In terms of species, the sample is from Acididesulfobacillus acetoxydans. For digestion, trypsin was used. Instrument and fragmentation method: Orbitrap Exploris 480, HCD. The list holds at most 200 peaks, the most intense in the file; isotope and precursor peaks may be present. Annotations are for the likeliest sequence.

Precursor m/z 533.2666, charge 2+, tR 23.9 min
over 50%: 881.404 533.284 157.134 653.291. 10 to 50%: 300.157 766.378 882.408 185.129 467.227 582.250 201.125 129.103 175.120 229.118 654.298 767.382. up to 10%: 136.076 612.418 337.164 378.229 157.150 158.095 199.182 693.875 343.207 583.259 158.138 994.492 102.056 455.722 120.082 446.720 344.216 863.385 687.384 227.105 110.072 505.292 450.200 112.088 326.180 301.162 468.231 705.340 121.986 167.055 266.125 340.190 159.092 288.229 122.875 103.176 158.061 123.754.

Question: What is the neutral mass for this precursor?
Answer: 1064.519 Da, i.e. (m/z − 1.00728) × 2.

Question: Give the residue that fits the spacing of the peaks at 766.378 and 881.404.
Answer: The residue matching the gap of 115.026 is aspartate (D), residue mass 115.027.

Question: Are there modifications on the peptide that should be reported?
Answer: Negative.

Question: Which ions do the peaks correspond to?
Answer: {"175.12": "y1 +R", "467.23": "y3 +YE", "582.25": "y4 +D", "653.29": "y5 +A", "766.38": "y6 +L", "881.40": "y7 +D", "994.49": "y8 +L", "185.13": "b2 +AL", "300.16": "b3 +D", "158.10": "y1-NH3", "450.20": "y3-NH3", "863.39": "y7-H2O", "157.13": "a2", "201.13": "int(LD-CO)", "229.12": "int(LD)", "102.06": "Imm-E", "112.09": "Imm-R-NH3", "136.08": "Imm-Y", "301.16": "b3 isotope", "468.23": "y3 isotope", "583.26": "y4 isotope", "654.30": "y5 isotope", "767.38": "y6 isotope", "882.41": "y7 isotope"}

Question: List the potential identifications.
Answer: ALDLADYER
P(correct): 99%

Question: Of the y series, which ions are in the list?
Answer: y1, y3, y4, y5, y6, y7 and y8.

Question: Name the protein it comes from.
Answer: Aldehyde oxidase and xanthine dehydrogenase, a/b hammerhead domain protein (DEACI_1361, A0A8S0VWM6), residues 407 to 415.